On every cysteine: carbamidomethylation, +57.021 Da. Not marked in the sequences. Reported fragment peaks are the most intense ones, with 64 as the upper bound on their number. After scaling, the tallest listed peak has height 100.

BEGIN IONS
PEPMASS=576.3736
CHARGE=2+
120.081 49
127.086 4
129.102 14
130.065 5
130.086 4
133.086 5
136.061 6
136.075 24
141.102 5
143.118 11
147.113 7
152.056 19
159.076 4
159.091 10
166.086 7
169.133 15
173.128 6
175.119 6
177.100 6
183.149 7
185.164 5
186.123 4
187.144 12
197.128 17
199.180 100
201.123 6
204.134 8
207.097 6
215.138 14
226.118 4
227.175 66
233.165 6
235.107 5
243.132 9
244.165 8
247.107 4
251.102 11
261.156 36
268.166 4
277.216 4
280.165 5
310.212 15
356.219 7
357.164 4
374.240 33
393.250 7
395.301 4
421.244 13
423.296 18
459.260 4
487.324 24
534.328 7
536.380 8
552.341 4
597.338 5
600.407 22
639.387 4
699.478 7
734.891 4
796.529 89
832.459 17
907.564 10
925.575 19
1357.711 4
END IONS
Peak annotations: 129.102 -> y1-H2O, 130.086 -> y1-NH3, 147.113 -> y1, 199.180 -> a2, 227.175 -> b2, 310.212 -> LVP internal, 395.301 -> a4, 423.296 -> b4, 487.324 -> y4, 536.380 -> b5, 925.575 -> y8
Putative IDs:
- ILVPIQ[Deamidated]QVLK | 95%
Modified residues: deamidation on Q6
Formula: C55H98N12O14
Calculated monoisotopic mass: 1150.7325 Da
Error: +0.1 ppm
Matched intensity: 32%
Bond coverage: 5 of 9
Taxon: Mus musculus

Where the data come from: Derived from Mus musculus. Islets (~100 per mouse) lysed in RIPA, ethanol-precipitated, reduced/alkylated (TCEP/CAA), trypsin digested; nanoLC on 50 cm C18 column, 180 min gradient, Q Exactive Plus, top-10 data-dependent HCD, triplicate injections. The sample: strain: NOD; material: pancreatic islets. Protease used: trypsin. These are deconvoluted peaks, so an ion of higher charge, the precursor included, can appear at its 1+ m/z.